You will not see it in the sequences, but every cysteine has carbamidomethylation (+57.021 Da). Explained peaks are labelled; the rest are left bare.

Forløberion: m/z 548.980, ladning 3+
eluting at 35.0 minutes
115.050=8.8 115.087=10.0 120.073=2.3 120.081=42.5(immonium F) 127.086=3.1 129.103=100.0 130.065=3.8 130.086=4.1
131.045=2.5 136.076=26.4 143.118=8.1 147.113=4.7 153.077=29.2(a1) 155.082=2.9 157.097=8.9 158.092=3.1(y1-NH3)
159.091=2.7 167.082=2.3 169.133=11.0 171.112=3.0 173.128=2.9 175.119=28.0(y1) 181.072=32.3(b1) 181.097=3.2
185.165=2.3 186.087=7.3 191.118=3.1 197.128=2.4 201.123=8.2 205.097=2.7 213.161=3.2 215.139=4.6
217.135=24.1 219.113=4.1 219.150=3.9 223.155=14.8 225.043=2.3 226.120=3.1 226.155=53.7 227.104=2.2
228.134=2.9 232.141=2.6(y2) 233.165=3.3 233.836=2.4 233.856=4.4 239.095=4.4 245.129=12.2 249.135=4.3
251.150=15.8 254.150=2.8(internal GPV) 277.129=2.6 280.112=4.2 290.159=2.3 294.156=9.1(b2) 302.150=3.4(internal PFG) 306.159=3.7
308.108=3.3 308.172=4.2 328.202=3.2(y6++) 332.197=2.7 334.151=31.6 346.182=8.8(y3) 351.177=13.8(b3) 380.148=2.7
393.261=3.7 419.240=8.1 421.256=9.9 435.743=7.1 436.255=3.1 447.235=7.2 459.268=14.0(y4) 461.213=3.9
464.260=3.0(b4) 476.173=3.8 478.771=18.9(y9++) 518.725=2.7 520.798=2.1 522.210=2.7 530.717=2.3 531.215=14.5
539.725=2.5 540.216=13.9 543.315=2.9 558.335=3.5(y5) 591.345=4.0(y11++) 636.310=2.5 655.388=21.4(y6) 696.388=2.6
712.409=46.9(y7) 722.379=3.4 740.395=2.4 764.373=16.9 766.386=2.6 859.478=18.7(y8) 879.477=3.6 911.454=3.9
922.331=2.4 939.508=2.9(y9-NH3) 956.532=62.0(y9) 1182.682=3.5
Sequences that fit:
1. (carb)-HLGIPKPFGPVINGR [90%]
PTMs: carbamylation on the N-terminus
Molecular formula: C76H121N23O18
Theoretical neutral mass: 1643.9260 Da
Intensity explained: 39%
Backbone bonds with an ion: 13 of 14
Protein match: Protein-arginine deiminase type-4 (PADI4, Q9UM07)
Protein positions: 595-609
Observed mass: 1643.918 Da
Order taken from the database: P5-K6

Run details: The sample originates from Homo sapiens. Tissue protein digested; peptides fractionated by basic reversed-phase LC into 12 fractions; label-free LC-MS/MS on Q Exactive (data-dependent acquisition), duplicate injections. Recorded for this sample: material: lung tissue; clinical group: lung squamous cell carcinoma tumor; method: label-free LC-MS/MS, Q Exactive, basic reversed-phase fractionation; fraction: bRPLC fraction 03. Enzymatic digestion was performed using trypsin. The fragmentation method was HCD.